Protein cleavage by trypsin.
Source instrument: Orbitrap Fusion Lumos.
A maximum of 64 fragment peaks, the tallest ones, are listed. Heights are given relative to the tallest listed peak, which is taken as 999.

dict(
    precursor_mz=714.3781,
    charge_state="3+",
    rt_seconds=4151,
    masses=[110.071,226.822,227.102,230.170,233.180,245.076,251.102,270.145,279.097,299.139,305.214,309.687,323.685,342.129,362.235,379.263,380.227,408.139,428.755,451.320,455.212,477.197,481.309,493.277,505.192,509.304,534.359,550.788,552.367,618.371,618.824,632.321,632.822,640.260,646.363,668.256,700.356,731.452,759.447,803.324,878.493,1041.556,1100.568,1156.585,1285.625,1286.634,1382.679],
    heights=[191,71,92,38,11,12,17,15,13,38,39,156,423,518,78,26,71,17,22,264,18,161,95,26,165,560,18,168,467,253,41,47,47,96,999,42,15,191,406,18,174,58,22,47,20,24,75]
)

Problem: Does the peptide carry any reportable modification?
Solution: Yes - a TMTpro tag on the N-terminus and a TMTpro tag on K12.

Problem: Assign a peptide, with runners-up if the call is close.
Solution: (tmtpro)-GFHIPEDYYYTK(tmtpro), probability 0.99

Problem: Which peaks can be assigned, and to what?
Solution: 646.363 -> b3, 509.304 -> b2, 342.129 -> internal-PED, 552.367 -> y2, 323.685 -> b3++, 759.447 -> b4, 451.320 -> y1, 618.371 -> a3, 110.071 -> immonium H, 731.452 -> a4, 878.493 -> y4, 550.788 -> b7++, 505.192 -> internal-PEDY, 481.309 -> a2, 227.102 -> internal-PE, 362.235 -> b1, 1382.679 -> y8, 380.227 -> b4++, 1041.556 -> y5, 632.822 -> b8++ isotope, 1156.585 -> y6, 632.321 -> b8++, 668.256 -> internal-PEDYY, 305.214 -> whole tag, 493.277 -> b6++, 1286.634 -> y7 isotope, 1100.568 -> b7, 428.755 -> b5++, 1285.625 -> y7, 534.359 -> y2-H2O, 455.212 -> internal-IPED, 408.139 -> internal-EDY, 251.102 -> internal-DY-CO, 279.097 -> internal-DY, 245.076 -> internal-ED

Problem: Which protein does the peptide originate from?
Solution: Glycine cleavage system H protein (gcvH, A0A1Z3NBC6), residues 2 to 13.

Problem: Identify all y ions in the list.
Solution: y1, y2, y4, y5, y6, y7 and y8.

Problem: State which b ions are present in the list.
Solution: b1, b2, b3, b4, b5, b6, b7 and b8.